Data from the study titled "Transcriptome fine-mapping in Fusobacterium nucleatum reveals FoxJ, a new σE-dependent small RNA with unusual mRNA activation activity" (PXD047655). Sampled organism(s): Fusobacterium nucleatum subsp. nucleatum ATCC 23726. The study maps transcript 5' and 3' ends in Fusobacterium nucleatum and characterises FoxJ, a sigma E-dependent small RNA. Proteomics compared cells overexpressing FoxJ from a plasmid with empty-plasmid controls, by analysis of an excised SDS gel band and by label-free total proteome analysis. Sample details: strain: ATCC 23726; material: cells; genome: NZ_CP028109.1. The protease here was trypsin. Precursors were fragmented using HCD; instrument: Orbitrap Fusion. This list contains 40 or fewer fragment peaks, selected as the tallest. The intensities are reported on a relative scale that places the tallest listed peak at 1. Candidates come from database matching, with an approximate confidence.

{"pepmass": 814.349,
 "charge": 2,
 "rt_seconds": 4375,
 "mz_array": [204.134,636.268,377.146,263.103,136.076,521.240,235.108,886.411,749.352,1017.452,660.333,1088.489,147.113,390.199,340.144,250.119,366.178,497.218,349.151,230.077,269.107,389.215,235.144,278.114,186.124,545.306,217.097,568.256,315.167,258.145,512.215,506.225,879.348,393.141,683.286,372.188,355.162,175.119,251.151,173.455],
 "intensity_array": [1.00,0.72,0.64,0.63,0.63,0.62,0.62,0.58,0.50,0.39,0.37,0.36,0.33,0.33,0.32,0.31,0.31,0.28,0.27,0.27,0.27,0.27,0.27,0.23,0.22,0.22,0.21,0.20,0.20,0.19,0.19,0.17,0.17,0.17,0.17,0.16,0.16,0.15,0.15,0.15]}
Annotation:
ion	m/z
y1	147.113
y2	204.134
y4	390.199
y5	521.240
y6	636.268
y7	749.352
y8	886.411
y9	1017.452
y10	1088.489
b2	263.103
b3	377.146
b7	879.348
y2-H2O	186.124
y3-H2O	315.167
y4-H2O	372.188
y7-H2O^2+	366.178
a2	235.108
a3	349.151
int DN	230.077
int NY-CO	250.119
int HI	251.151
int MH	269.107
int NY	278.114
int AMH	340.144
int DNY	393.141
int MHID	497.218
immonium Y	136.076
Best match: FDNYAMHIDMGEGK, 99%
Molecular formula: C70H102N18O23S2 | Theoretical neutral mass: 1626.6807 Da | Explained intensity: 80% | Backbone bonds with an ion: 11 of 13 | Taxon: Fusobacterium nucleatum | Order not fixed by the main ion series: F1-D2, G11-E12